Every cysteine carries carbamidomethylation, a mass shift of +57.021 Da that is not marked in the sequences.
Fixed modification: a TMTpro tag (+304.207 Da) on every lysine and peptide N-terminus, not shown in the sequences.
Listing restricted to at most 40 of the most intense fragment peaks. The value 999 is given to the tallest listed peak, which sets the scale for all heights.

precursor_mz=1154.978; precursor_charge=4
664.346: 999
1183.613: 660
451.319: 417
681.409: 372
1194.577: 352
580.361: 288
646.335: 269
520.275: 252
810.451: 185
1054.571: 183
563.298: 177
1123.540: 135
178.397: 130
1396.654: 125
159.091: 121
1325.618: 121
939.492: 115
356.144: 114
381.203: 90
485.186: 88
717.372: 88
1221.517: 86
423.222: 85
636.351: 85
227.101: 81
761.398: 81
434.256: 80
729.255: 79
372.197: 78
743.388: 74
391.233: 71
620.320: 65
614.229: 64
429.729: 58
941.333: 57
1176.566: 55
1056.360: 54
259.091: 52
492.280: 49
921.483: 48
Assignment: EETPPPVEPEEEEDT[Phospho]EDAGLDDWEAMAS[Phospho]DEETEK
Certainty: probable, 90%
Alternatives: nothing close
Elemental formula: C175[13C]14H286N38[15N]4O85P2S
Theoretical neutral mass: 4615.8895 Da
Intensity explained: 89%
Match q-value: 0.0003
Protein match: Eukaryotic translation initiation factor 5B (EIF5B, O60841)
Taxon: Homo sapiens
Precursor neutral mass: 4615.883 Da
What each peak is: 159.09 imm. W, 227.10 int. EP, 259.09 int. EE, 356.14 int. EPE, 391.23 int. PPPV, 423.22 int. PPVE, 434.26 b_1, 451.32 y_1, 485.19 int. EPEE, 520.28 int. PPPVE, 563.30 b_2, 580.36 y_2, 614.23 int. PEEEE, 636.35 a_3, 646.34 b_3-H2O, 664.35 b_3, 681.41 y_3, 729.26 int. PEEEED, 743.39 b_4-H2O, 761.40 b_4, 810.45 y_4, 921.48 y_5-H2O, 939.49 y_5, 1054.57 b_7, 1123.54 y_7-H3PO4, 1183.61 b_8, 1194.58 y_8-H3PO4, 1221.52 y_7, 1325.62 y_9-H3PO4, 1396.65 y_10-H3PO4

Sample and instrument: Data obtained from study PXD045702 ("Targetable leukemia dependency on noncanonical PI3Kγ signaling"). The sample was taken from Homo sapiens. The study examines the dependency of acute leukemia cells on noncanonical PI3Kγ signaling, including PAK1 as a substrate, and the effects of the PI3Kγ inhibitor eganelisib. These runs are two injections of one TMTpro-18plex multiplexed phosphopeptide-enriched sample, so the conditions are mixed within each run. Urea lysis, reduction/alkylation, LysC/trypsin digestion, TMTpro-18plex labelling, Fe-NTA phosphopeptide enrichment (mini-phos), StageTip desalting; nanoLC on Accucore C18 column, Orbitrap Fusion Lumos with FAIMSpro, high-resolution MS2. Sample details: extract: phosphopeptide enrichment (Fe-NTA). Digested with trypsin. MS/MS on Orbitrap Fusion Lumos, fragmentation by HCD.